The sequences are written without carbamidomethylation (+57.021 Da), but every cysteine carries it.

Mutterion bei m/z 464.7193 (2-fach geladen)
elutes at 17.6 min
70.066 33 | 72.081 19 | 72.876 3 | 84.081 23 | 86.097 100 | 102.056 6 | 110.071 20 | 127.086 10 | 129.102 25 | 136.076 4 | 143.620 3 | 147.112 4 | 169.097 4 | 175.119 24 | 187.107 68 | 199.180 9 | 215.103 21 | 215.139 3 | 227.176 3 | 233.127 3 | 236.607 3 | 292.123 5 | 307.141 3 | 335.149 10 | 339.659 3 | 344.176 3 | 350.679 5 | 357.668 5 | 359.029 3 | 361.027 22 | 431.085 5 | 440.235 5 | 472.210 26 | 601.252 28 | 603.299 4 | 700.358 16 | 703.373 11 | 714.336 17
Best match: DVLEHCR - 0.99
Calculated monoisotopic mass: 927.4233 Da; Share of listed intensity explained: 62%
Matched peaks:
72.08 → Imm-V
86.10 → Imm-L/I
102.06 → Imm-E
110.07 → Imm-H
175.12 → y1
187.11 → a2
215.10 → b2
292.12 → y4-H2O^2+
335.15 → y2
357.67 → y5^2+
472.21 → y3
601.25 → y4
714.34 → y5

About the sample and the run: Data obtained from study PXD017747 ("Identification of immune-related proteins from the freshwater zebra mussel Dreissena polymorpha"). Biological source: Dreissena polymorpha. Enzyme used for proteolysis: trypsin. Spectra from Q Exactive HF.